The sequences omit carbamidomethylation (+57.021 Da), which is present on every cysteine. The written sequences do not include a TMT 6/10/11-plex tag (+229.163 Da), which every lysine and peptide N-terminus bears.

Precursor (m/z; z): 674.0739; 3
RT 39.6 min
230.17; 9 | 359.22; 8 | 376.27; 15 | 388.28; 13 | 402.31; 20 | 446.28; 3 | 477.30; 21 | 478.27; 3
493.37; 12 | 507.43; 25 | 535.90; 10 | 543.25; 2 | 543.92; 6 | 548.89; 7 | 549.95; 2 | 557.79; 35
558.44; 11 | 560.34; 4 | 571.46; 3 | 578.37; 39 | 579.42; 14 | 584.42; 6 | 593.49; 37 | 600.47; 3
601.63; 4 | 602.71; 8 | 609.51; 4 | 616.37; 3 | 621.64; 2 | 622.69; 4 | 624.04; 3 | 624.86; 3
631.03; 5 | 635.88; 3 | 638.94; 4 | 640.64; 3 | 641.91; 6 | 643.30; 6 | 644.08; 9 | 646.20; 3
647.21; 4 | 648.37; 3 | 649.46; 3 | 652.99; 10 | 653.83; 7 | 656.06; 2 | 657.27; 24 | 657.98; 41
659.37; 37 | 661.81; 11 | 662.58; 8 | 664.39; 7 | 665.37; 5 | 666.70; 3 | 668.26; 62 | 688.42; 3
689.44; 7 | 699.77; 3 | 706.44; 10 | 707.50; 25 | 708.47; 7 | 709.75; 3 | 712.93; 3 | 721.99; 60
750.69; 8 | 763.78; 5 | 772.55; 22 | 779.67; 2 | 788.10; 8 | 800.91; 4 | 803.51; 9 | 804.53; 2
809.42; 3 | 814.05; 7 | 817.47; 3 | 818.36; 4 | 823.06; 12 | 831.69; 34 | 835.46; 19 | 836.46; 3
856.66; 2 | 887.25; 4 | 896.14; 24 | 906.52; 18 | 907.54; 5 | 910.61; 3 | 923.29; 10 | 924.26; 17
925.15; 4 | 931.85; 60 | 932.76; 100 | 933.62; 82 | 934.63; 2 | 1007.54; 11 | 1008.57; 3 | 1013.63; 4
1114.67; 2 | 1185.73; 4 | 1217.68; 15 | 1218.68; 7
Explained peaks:
376.27 → y(1)
402.31 → b(3) 2+
446.28 → b(2)
477.30 → y(2)
478.27 → y(2) isotope
507.43 → b(5) 2+
557.79 → b(6) 2+
560.34 → y(3)-H2O
578.37 → y(3)
579.42 → y(3) isotope
593.49 → b(7) 2+
609.51 → y(9) 2+
657.98 → b(8) 2+
668.26 → precursor-H2O 3+
688.42 → y(4)-H2O
689.44 → y(4)-NH3
706.44 → y(4)
721.99 → b(9) 2+
772.55 → b(10) 2+
788.10 → y(10) 2+
803.51 → b(3)
804.53 → b(3) isotope
817.47 → y(5)-H2O
823.06 → b(11) 2+
831.69 → y(11) 2+
835.46 → y(5)
836.46 → y(5) isotope
906.52 → y(6)
907.54 → y(6) isotope
1007.54 → y(7)
1008.57 → y(7) isotope
1013.63 → b(5)
1114.67 → b(6)
1185.73 → b(7)
1217.68 → y(9)
1218.68 → y(9) isotope
Proposed peptides:
1. ESKPLTAQ(deam)QTTK (prob. 0.70)
2. ESKPLTAQQ(deam)TTK (prob. 0.25)
Taxon: Homo sapiens

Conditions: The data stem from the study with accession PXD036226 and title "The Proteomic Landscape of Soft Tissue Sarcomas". The biological material was derived from Homo sapiens. Conditions of this sample: material: formalin-fixed paraffin-embedded tumour tissue; clinical group: soft tissue sarcoma; mixed: 10 sarcoma patient samples plus pooled reference; fraction: high-pH fraction 04. Protease used: trypsin. Mass spectrometer Orbitrap Fusion Lumos, fragmentation CID. MS2 resolution: low (0.5 m/z tolerance).